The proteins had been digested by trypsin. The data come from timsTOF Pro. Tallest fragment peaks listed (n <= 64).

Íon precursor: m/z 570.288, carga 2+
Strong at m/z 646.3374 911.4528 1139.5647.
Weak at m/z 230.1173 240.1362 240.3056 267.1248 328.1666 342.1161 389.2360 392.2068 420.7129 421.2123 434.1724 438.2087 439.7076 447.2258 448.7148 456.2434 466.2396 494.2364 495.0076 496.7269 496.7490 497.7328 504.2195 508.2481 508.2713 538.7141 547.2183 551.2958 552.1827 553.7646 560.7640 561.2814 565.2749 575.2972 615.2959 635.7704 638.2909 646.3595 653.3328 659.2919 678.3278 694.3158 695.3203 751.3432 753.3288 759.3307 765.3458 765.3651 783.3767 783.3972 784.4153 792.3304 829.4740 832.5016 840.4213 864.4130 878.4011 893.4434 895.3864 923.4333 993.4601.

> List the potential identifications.
DIAGHAGEIEK (near certain)

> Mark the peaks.
1139.56: parent
911.45: y9
646.34: y6
840.42: y8
993.46: b10
751.34: b8
864.41: b9
565.27: b6
466.24: a5
561.28: parent-H2O²⁺
783.40: y7
893.44: y9-H2O
389.24: y3
575.30: y5
494.24: b5
392.21: y7²⁺
447.23: y9-H2O²⁺
420.71: y8²⁺
421.21: y8²⁺ iso1

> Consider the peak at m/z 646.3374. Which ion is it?
m/z 646.3374 = y6; the last 6 residues (AGEIEK), charge 1+.

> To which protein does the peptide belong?
Valine--tRNA ligase (valS, Q9A8N3), residues 849 to 859.

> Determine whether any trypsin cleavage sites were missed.
None.